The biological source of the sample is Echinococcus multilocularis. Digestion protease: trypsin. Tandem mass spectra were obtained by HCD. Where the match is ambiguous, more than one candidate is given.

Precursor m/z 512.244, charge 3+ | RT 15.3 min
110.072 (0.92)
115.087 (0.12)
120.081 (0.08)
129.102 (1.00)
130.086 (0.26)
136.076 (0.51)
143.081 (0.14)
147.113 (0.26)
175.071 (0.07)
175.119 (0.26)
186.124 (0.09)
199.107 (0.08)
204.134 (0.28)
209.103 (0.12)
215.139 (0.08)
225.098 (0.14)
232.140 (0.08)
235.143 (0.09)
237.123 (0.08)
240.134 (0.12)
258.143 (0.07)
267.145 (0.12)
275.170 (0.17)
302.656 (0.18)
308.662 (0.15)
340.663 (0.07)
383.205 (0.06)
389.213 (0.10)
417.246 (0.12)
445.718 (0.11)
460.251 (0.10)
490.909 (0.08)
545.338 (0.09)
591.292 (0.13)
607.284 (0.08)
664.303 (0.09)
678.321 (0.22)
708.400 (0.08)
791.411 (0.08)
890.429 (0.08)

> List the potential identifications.
HSKPM[+15.9949]M[+15.9949]LSMANAGK
Confidence: near certain, 99%
Not ruled out: -

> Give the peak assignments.
110.072 → immonium H
129.102 → y1-H2O
130.086 → y1-NH3
147.113 → y1
186.124 → y2-H2O
204.134 → y2
225.098 → b2
258.143 → y3-NH3
275.170 → y3
389.213 → y4
460.251 → y5
490.909 → precursor-CH4SO^3
591.292 → y6
678.321 → y7
791.411 → y8